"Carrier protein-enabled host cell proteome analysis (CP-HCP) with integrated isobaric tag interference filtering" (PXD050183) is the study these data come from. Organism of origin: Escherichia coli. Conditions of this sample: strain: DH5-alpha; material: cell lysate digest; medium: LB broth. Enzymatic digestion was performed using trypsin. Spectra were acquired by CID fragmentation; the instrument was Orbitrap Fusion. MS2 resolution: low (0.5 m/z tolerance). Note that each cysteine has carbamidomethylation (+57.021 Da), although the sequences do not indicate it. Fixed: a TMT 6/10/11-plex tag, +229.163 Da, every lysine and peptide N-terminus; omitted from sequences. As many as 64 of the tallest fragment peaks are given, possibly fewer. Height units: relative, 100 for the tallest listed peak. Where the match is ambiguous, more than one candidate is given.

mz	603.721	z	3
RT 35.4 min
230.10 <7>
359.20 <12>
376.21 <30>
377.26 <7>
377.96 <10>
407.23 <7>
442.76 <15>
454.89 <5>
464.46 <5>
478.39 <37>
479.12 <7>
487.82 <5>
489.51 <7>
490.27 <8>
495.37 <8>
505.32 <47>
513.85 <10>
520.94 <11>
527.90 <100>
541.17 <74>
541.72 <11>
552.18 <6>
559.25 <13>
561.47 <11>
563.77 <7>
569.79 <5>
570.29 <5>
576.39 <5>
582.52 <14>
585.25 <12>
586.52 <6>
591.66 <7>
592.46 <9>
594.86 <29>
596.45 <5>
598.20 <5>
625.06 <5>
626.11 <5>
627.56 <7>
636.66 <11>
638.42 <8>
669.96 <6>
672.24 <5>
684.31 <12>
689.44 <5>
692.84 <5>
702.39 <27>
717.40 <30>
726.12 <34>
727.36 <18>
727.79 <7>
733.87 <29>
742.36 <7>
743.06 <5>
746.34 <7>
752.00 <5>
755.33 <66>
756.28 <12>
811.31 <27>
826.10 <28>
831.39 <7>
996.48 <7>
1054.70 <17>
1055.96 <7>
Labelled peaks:
y3+ 359.20
y5+ 559.25
y7+ 755.33
y10+ 996.48
b4++ 442.76
b5++ 478.39
b6+ 1054.70
b6++ 527.90
b7++ 576.39
b8++ 626.11
b10++ 726.12
b10-NH3++ or b10-H2O++ 717.40
y7+ isotope 756.28
Shortlist:
1. KLLAAVPVAEPSR [high]
Explained intensity: 36%
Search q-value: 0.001
Source protein: Glutathione import ATP-binding protein GsiA (gsiA, Q8X6W1)
Protein positions: 562-574
Order taken from the database: K1-L3, A9-E10, P11-R13